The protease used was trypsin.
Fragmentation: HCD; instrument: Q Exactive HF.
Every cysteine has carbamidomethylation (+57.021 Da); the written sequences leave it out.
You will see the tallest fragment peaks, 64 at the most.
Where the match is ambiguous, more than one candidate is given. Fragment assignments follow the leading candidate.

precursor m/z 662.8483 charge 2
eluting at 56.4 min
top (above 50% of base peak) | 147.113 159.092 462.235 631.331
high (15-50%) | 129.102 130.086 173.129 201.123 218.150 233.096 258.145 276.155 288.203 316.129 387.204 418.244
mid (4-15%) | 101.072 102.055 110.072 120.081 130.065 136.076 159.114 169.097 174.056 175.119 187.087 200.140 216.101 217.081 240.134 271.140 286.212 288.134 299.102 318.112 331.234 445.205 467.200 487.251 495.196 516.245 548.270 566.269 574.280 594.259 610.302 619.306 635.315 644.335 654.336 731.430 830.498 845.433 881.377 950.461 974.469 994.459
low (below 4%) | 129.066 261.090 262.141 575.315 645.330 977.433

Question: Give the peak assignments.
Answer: 147.11 -> y1, 218.15 -> y2, 331.23 -> y3, 731.43 -> y7, 830.50 -> y8, 129.07 -> b2, 495.20 -> b5, 594.26 -> b6, 881.38 -> b9, 994.46 -> b10, 129.10 -> y1-H2O, 130.09 -> y1-NH3, 200.14 -> y2-H2O, 201.12 -> y2-NH3, 977.43 -> b10-NH3, 101.07 -> a2, 467.20 -> a5, 566.27 -> a6, 654.34 -> parent-NH3 2+, 110.07 -> imm(H)

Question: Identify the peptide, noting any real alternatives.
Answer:
* GADNHVATDLIAK (secure, 99%)

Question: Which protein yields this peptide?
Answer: Probable uridine-cytidine kinase (B0001.4, Q17413, Caenorhabditis elegans), residues 199 to 211.

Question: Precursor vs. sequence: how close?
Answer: Error +2.8 ppm vs. calculated m/z 662.8464.

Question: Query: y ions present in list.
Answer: y1, y2, y3, y7 and y8.